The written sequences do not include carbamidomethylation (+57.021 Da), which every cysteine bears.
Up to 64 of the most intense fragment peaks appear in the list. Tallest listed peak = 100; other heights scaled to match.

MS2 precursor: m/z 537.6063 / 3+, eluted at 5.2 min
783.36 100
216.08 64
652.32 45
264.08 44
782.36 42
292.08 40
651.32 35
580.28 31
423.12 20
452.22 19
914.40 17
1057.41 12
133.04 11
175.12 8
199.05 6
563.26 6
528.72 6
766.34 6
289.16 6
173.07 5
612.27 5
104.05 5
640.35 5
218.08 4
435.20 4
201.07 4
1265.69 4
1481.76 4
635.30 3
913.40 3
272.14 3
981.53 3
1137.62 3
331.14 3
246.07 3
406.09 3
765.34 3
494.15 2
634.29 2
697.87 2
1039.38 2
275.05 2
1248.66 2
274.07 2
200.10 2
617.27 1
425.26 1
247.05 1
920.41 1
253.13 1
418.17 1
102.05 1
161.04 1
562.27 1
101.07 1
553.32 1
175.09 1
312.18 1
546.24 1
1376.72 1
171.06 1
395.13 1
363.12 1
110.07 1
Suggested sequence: ESEQRPPFSQLHR (confidence 90%)
Formula: C69H107N23O22
Calculated monoisotopic mass: 1609.7961 Da
Mass error: +0.6 ppm
Intensity explained: 7%
Bond coverage: 10 of 12
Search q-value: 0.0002
Stretches of unproven order: P6-F8
Fragment assignments:
101.07: imm(Q)
102.05: a1
110.07: imm(H)
175.12: y1
312.18: y2
425.26: y3
553.32: y4
612.27: b5-H2O
640.35: y5
697.87: y11^2
981.53: y8
1137.62: y9
1248.66: y10-NH3
1265.69: y10
1376.72: y11-H2O
1481.76: y12

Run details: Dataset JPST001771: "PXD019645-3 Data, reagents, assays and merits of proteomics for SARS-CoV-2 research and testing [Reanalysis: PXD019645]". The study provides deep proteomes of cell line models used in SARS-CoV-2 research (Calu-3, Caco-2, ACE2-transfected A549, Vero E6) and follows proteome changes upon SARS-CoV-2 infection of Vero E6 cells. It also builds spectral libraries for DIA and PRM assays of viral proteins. Sample conditions: material: cells. The digest was prepared with trypsin. MS/MS acquired on Orbitrap Fusion Lumos.